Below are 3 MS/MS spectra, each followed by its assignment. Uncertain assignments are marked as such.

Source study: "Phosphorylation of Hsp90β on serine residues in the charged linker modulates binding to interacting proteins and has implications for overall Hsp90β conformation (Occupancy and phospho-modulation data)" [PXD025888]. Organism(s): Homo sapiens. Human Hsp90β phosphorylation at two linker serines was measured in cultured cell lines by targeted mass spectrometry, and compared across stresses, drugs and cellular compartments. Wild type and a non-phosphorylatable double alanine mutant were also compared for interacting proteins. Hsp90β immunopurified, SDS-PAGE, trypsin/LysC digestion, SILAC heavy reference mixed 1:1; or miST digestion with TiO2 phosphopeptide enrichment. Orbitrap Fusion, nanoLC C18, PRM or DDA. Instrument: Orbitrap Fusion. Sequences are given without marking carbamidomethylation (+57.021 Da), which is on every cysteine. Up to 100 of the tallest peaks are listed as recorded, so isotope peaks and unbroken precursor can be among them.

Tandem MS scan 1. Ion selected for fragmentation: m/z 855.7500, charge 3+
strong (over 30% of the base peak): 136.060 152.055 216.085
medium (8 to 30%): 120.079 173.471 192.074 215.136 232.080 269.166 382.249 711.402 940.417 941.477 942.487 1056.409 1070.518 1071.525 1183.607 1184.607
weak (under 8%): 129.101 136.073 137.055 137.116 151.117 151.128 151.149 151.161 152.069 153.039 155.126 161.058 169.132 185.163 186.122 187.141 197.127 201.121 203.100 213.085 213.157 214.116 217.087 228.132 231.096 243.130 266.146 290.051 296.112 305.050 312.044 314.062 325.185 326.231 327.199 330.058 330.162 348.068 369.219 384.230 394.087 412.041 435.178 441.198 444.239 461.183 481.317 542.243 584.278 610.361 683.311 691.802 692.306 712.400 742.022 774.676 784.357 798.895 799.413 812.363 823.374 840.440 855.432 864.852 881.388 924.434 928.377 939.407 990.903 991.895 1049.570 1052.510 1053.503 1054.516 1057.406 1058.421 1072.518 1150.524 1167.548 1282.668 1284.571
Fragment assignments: y1 at 155.13 | y2 at 269.17 | y3 at 382.25 | y4 at 481.32 | y5 at 610.36 | y6 at 711.40 | y7 at 840.44 | y8 at 941.48 | y9 at 1070.52 | y10 at 1183.61 | y11 at 1282.67 | y20+++ at 784.36 | b2 at 215.14 | b4 at 444.24 | b9 at 1056.41 | y1-H2O at 137.12 | y9-H2O at 1052.51 | y9-NH3 at 1053.50 | y20-NH3++ at 1167.55 | b2-H2O at 197.13 | b3-H2O at 325.19 | a2 at 187.14 | internal LNV at 327.20 | internal TEV at 330.16 | internal ETET at 461.18 | y6 M+1 at 712.40 | y8 M+1 at 942.49 | y9-NH3 M+1 at 1054.52 | b9 M+1 at 1057.41 | b9 M+2 at 1058.42 | y9 M+1 at 1071.53 | y9 M+2 at 1072.52 | y10 M+1 at 1184.61
Candidates, best first:
1. LTQTSS[+79.9663]TEQLNVLETETEVLNK[+8.0142]	tentative
2. LTQTS[+79.9663]STEQLNVLETETEVLNK[+8.0142]	speculative
3. LTQTSST[+79.9663]EQLNVLETETEVLNK[+8.0142]	speculative
Source protein: WD repeat-containing protein 44 (WDR44, Q5JSH3)
Residues: 157-178

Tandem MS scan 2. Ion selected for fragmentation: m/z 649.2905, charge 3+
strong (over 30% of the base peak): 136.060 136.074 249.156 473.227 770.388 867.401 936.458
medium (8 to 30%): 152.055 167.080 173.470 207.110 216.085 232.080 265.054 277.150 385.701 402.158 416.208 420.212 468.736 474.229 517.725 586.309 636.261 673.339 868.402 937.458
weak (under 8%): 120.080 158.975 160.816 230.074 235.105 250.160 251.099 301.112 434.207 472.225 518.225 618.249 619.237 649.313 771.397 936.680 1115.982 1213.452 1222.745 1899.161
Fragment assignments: none made
Candidates, best first: no peptide assigned

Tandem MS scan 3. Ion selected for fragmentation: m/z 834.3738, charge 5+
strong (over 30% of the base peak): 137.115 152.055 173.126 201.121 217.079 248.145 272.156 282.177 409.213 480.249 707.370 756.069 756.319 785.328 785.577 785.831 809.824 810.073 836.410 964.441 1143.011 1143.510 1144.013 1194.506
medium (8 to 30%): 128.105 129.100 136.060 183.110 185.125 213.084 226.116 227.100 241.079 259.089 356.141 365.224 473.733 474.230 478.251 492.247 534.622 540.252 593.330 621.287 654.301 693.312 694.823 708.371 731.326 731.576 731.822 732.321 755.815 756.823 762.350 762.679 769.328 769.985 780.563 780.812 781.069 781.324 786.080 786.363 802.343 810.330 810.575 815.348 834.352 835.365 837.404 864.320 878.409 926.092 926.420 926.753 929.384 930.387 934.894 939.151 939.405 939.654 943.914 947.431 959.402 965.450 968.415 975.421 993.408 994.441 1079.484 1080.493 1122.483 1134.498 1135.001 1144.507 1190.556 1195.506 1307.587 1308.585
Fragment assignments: y1 at 185.13 | y2 at 272.16 | y3 at 409.21 | y4 at 480.25 | y5 at 593.33 | y6 at 707.37 | y7 at 836.41 | y9 at 1079.48 | y9++ at 540.25 | y10 at 1194.51 | y11 at 1307.59 | y11++ at 654.30 | y19++ at 1143.01 | y19+++ at 762.35 | y23+++ at 926.09 | b2 at 201.12 | b14++ at 809.82 | y8-NH3 at 947.43 | y8-H2O++ at 473.73 | y8-NH3++ at 474.23 | y12-H2O++ at 694.82 | y19-NH3++ at 1134.50 | b2-H2O at 183.11 | b3-H2O at 282.18 | a2 at 173.13 | precursor^5 at 834.35 | internal PE at 227.10 | internal EE-H2O at 241.08 | internal EE at 259.09 | internal PEE at 356.14 | internal PEEK[+8.0142] at 492.25 | internal PEEEK[+8.0142] at 621.29 | y6 M+1 at 708.37 | y19+++ M+1 at 762.68 | b14++ M+1 at 810.33 | y7 M+1 at 837.40 | y23+++ M+1 at 926.42 | y23+++ M+2 at 926.75 | y9 M+1 at 1080.49 | y19-NH3++ M+1 at 1135.00 | y19++ M+1 at 1143.51 | y19++ M+2 at 1144.01 | y19++ M+3 at 1144.51 | y10 M+1 at 1195.51 | y11 M+1 at 1308.59
Candidates, best first:
1. VTVSS[+79.9663]DHEEVDNPEEK[+8.0142]PEEEK[+8.0142]EEVIDDQENLAHSR[+10.0083]	tentative
2. VTVS[+79.9663]SDHEEVDNPEEK[+8.0142]PEEEK[+8.0142]EEVIDDQENLAHSR[+10.0083]	speculative
Source protein: Histone-lysine N-methyltransferase SETD5 (SETD5, Q9C0A6)
Residues: 473-507